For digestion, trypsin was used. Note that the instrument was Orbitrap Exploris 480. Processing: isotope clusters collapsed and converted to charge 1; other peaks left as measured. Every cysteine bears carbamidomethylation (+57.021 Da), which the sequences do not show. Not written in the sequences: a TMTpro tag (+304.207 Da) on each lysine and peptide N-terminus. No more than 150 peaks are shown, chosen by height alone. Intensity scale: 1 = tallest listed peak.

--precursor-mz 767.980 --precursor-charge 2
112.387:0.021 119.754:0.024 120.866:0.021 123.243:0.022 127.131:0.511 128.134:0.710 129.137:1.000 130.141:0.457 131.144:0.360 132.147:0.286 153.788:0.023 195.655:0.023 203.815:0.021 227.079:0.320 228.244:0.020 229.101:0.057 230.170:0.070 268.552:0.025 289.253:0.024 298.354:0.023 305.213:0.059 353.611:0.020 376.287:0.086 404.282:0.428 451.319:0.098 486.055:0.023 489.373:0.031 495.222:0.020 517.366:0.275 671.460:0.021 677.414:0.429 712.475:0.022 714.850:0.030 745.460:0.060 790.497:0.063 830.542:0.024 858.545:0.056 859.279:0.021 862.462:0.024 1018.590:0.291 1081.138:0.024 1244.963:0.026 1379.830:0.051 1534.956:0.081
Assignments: 127.131: reporter ion | 128.134: reporter ion | 129.137: reporter ion | 130.141: reporter ion | 131.144: reporter ion | 132.147: reporter ion | 229.101: int. PM | 305.213: intact tag | 376.287: a1 | 404.282: b1 | 451.319: y1 | 489.373: a2 | 517.366: b2 | 677.414: y3 | 745.460: b4 | 790.497: y4 | 830.542: a5 | 858.545: b5 | 1018.590: y6 | 1534.956: p
First choice: VIPMLPEK
How sure: secure
Mods: only the fixed ones
Elemental formula: C59[13C]14H125N11[15N]4O17S
Calculated mass: 1533.9450 Da
Intensity explained: 85%